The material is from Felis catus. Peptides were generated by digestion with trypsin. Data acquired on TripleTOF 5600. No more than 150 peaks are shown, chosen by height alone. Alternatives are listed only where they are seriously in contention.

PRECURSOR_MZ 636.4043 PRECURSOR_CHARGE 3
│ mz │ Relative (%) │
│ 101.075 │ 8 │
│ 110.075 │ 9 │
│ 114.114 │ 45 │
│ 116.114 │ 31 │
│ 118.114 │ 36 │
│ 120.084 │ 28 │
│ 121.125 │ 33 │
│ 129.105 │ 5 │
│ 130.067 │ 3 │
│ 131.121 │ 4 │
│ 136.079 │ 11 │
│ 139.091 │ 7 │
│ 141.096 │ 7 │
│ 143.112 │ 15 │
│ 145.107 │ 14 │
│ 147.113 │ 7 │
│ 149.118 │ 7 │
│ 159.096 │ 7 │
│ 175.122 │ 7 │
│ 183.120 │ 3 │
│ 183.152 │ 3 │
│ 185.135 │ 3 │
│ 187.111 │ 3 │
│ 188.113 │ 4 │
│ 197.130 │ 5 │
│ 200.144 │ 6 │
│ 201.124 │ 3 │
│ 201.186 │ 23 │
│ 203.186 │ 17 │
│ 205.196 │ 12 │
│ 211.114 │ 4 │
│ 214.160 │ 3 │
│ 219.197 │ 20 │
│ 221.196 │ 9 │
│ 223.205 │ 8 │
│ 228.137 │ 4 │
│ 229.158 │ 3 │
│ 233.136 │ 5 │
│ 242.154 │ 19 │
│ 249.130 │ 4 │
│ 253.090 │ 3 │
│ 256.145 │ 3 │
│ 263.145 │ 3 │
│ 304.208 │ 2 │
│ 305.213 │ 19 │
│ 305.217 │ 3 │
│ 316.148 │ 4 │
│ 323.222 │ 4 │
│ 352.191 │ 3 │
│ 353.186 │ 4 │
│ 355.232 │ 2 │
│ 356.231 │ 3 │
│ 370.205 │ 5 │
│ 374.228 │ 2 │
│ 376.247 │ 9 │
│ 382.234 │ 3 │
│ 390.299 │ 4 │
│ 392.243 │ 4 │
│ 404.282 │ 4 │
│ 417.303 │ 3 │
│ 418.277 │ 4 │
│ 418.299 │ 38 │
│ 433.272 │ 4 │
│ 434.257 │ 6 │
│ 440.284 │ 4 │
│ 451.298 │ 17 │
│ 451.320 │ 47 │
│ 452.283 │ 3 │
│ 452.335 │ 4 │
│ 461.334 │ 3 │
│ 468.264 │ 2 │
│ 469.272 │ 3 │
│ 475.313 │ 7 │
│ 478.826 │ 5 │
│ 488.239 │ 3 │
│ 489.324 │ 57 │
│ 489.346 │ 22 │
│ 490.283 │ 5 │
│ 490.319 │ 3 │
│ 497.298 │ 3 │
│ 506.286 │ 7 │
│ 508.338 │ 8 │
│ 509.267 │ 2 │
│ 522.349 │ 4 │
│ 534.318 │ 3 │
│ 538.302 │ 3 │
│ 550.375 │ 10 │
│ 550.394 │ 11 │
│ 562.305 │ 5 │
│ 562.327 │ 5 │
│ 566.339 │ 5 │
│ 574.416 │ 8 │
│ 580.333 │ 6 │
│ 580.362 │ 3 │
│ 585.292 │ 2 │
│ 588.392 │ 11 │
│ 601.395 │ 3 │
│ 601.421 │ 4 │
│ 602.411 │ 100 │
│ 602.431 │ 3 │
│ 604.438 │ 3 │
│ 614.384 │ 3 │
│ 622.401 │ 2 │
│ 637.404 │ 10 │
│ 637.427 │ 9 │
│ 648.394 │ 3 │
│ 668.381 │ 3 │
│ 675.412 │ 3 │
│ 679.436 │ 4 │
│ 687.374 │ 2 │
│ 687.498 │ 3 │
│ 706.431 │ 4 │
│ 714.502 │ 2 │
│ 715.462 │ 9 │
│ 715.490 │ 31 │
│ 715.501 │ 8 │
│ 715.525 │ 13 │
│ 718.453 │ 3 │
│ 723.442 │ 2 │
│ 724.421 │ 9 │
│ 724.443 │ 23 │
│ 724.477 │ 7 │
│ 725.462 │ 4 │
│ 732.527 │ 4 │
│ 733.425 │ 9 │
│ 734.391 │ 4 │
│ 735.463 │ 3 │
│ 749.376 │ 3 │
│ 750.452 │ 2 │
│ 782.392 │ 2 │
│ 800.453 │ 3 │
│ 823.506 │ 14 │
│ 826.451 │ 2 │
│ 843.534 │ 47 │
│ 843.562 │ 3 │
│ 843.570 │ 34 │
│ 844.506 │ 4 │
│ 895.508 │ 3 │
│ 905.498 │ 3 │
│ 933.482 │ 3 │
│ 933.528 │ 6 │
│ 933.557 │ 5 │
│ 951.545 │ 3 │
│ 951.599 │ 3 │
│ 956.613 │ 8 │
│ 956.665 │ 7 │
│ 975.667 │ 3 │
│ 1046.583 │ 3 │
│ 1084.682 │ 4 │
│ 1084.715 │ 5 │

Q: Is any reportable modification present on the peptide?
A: Yes, the peptide carries an iTRAQ 8-plex tag on the N-terminus and an iTRAQ 8-plex tag on K12.

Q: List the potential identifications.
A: [iTRAQ8plex]-LALIQLQVSSVK[iTRAQ8plex], 0.99

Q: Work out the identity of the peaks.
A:
reporter ion 114.114
reporter ion 116.114
reporter ion 118.114
whole tag 305.213
internal LIQ 355.232
a1 390.299
b1 418.299
y1 451.320
a2 461.334
y2 550.394
a3 574.416
b3 602.411
y4-H2O 706.431
b4 715.501
y4 724.443
y5 823.506
b5 843.562
y6-H2O 933.557
b7 1084.715

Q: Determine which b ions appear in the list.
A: b1, b3, b4, b5 and b7.

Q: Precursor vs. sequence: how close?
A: Taking 636.4098 as the calculated m/z, the error equals -8.7 ppm.

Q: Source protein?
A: Omega-amidase NIT2 (NIT2, A0ABI7X7W6), residues 13 to 24.